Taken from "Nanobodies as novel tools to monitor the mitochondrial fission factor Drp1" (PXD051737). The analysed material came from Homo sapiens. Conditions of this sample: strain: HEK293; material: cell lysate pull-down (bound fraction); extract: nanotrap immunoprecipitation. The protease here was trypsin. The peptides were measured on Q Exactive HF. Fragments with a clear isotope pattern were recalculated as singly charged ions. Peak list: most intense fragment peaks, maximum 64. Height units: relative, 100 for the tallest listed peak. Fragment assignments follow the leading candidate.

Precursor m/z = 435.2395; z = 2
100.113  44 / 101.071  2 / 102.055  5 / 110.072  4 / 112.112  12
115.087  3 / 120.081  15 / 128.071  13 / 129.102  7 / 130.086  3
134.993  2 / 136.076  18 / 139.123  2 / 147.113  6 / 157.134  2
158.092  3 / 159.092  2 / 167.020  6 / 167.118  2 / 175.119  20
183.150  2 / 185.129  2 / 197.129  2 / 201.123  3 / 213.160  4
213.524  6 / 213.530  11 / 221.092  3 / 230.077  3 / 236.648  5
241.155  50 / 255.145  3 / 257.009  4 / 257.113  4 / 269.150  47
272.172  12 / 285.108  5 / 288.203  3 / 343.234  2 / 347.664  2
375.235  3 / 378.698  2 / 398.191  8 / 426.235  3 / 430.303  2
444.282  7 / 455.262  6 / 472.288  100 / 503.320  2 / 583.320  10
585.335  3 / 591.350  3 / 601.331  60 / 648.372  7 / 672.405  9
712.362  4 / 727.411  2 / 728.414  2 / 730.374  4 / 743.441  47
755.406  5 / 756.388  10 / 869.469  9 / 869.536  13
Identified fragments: 102.055 imm(E); 112.112 a1; 158.092 y1-NH3; 175.119 y1; 201.123 internal-SL; 236.648 y4++; 241.155 a2; 269.150 b2; 288.203 y2; 375.235 y3; 398.191 b3; 426.235 precursor-H2O++; 455.262 y4-NH3; 472.288 y4; 583.320 y5-H2O; 601.331 y5; 712.362 y6-H2O; 730.374 y6; 869.469 precursor
First choice: (+26)-LEEPSLR
Chance of being right: 85%
Runners-up: none of these (15%)
Monoisotopic mass: 868.4654 Da
Mass error: -1.1 ppm
Share of listed intensity explained: 53%
Cleavages seen: 6 of 6
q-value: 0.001
Species: Homo sapiens
Measured neutral mass: 868.464 Da
Order not fixed by the main ion series: none